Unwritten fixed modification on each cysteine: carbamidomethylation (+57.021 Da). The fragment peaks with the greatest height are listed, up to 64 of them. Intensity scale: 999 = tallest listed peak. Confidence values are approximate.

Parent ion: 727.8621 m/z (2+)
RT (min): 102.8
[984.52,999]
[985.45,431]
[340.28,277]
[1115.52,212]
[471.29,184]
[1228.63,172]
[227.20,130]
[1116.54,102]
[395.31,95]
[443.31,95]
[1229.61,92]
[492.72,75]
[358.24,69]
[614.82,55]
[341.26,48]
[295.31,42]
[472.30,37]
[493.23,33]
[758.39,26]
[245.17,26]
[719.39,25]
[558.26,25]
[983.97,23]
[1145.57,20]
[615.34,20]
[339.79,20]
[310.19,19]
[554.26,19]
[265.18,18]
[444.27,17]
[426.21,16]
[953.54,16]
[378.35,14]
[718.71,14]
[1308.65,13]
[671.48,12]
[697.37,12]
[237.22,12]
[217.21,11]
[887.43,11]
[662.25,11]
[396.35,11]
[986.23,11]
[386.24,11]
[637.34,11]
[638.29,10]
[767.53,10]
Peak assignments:
* 310.19 = y2 +YK
* 554.26 = y4 +DE
* 758.39 = y6 +GF
* 984.52 = y8 +PE
* 492.72 = y8^2+
* 1115.52 = y9 +M
* 558.26 = y9^2+
* 1228.63 = y10 +L
* 614.82 = y10^2+
* 227.20 = b2 +LL
* 340.28 = b3 +L
* 471.29 = b4 +M
* 697.37 = b6 +PE
* 1145.57 = b10
* 1308.65 = b11 +Y
* 443.31 = a4
* 472.30 = b4 isotope
* 985.45 = y8 isotope
* 1116.54 = y9 isotope
* 1229.61 = y10 isotope
Interpretation: LLLMPEGFDEYK
Confidence: 99%
Mods: none; Formula: C68H103N13O20S; Theoretical neutral mass: 1453.7163 Da; Intensity explained: 83%; Cleavages seen: 7 of 11; From protein: GST N-terminal domain-containing protein (AB1Y20_001968, A0AB34J7R3); Protein's organism: Prymnesium parvum; Precursor neutral mass: 1453.710 Da

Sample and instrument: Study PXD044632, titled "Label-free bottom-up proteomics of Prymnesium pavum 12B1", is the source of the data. The material is from Prymnesium parvum. Recorded for this sample: strain: 12B1; material: lyophilized cell pellet; extract: tryptic peptides (urea/SDS lysate). For digestion, trypsin was used. Setup: Orbitrap Fusion, CID. Low-resolution MS/MS; allow 0.5 m/z on fragment masses.